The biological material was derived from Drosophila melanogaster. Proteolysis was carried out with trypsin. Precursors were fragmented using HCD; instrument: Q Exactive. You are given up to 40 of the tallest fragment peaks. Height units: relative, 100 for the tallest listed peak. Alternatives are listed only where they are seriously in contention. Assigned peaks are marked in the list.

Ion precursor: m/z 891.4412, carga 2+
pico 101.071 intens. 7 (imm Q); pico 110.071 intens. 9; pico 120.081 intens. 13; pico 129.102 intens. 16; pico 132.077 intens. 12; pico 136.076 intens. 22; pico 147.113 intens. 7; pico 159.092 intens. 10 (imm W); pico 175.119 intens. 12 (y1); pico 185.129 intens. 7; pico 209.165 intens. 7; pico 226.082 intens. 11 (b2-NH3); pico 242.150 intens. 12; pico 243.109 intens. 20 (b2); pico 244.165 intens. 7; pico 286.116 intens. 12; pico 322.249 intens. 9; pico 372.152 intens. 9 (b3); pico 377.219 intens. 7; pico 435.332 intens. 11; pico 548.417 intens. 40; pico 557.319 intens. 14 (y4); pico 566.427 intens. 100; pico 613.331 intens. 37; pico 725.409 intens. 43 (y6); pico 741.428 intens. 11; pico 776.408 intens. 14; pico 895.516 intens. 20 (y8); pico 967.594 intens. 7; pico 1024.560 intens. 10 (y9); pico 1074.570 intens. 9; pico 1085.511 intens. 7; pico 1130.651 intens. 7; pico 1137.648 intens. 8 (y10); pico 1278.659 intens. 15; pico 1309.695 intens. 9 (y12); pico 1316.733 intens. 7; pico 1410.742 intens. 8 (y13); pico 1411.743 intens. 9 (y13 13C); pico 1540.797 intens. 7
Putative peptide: NQETGDLEGLPAPWVR 99%
Modifications: none
Elemental formula: C78H120N22O26
Theoretical neutral mass: 1780.8744 Da
Precursor mass error: -3.7 ppm
Matched intensity: 32%
Cleavages seen: 9 of 15
Protein: non-specific serine/threonine protein kinase (Pak3, A0A0B4KGS4)
Residues: 35-50
Taxon: Drosophila melanogaster